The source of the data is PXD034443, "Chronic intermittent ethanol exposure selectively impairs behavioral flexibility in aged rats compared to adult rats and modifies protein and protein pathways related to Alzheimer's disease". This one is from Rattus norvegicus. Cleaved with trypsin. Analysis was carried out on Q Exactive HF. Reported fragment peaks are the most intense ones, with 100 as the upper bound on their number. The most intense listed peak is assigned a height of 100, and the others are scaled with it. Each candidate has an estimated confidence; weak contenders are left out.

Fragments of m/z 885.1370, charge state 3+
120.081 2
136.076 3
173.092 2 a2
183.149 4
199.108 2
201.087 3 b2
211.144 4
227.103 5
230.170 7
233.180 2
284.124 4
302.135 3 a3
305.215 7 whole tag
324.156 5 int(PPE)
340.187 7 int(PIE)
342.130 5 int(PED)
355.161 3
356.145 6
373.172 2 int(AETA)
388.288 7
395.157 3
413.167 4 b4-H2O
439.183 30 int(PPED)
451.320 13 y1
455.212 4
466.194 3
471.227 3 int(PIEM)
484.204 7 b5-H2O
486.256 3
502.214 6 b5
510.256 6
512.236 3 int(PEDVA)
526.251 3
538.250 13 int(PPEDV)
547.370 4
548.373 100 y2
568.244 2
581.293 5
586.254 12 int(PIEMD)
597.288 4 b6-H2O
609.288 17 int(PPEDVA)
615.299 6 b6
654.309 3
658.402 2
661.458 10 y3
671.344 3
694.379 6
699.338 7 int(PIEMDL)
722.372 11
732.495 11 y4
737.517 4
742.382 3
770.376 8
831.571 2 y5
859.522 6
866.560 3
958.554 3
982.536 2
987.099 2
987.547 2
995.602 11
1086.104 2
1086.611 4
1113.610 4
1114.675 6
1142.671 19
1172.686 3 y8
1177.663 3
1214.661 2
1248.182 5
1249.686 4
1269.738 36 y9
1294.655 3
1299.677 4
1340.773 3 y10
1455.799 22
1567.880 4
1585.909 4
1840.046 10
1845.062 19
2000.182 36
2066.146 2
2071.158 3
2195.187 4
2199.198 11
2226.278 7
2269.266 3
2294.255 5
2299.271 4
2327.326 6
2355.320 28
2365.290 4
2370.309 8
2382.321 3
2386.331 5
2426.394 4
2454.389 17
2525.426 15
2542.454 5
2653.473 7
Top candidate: EAETALPIEMDLAPPEDVALPK(+304.21)
How sure: 0.95
Modifications: a TMTpro tag on K22; Elemental formula: C112[13C]7H194N24[15N]2O39S; Intensity explained: 42%; Backbone bonds with an ion: 11 of 21; Protein match: Microtubule-associated protein 4 (Map4, Q5M7W5); Organism: Rattus norvegicus; Measured neutral mass: 2652.389 Da; Order not shown by the fragments: E1-A2, E3-A5, P7-L12, P15-D17